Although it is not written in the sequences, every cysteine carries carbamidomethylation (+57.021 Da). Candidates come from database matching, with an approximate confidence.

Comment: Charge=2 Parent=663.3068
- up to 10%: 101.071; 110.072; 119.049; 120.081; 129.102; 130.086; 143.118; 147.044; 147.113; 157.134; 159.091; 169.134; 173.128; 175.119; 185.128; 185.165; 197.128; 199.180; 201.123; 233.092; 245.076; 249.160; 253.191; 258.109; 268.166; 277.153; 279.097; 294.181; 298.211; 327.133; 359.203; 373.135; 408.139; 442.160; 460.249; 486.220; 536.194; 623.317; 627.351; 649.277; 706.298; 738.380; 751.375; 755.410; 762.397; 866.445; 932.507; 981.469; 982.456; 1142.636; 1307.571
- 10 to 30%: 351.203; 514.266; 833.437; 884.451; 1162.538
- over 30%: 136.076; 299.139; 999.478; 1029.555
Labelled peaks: y1+ +K = 147.113, y2+ +F = 294.181, y3+ +G = 351.203, y4+ +Y = 514.266, y5+ +I = 627.351, y6+ +Q = 755.410, y7+ +E = 884.451, y8+ +D = 999.478, y9+ +Y = 1162.538, b2+ +YY = 327.133, b3+ +D = 442.160, y1-H2O+ = 129.102, y1-NH3+ = 130.086, y2-NH3+ = 277.153, y6-NH3+ = 738.380, y7-H2O+ = 866.445, y8-H2O+ = 981.469, y8-NH3+ = 982.456, a2+ = 299.139, int. DE = 245.076, int. EQ = 258.109, int. YD = 279.097, int. DEQ = 373.135, int. YDE = 408.139, int. DEQI = 486.220, imm(Q) = 101.071, imm(F) = 120.081, imm(Y) = 136.076
ID: YYDEQIYGFK [confident, 99%]
Mods: none
Theoretical neutral mass: 1324.5976 Da
Mass error: +1.1 ppm
Backbone bonds with an ion: 9 of 9
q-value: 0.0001
Measured neutral mass: 1324.599 Da
Order not shown by the fragments: none

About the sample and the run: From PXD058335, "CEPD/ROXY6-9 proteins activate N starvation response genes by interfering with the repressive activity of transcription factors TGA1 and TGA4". Sample species: Arabidopsis thaliana. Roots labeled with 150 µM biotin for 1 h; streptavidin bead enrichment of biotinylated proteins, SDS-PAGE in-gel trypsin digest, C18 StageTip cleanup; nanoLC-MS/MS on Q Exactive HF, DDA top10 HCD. Experimental condition: strain: Col-0; material: root; treatment: biotin 150 µM, 1 h; extract: streptavidin pull-down of biotinylated proteins. Digestion of the proteins employed trypsin. Instrument of acquisition: Q Exactive HF. Fragment m/z values are singly charged equivalents where a charge could be assigned, and as recorded otherwise.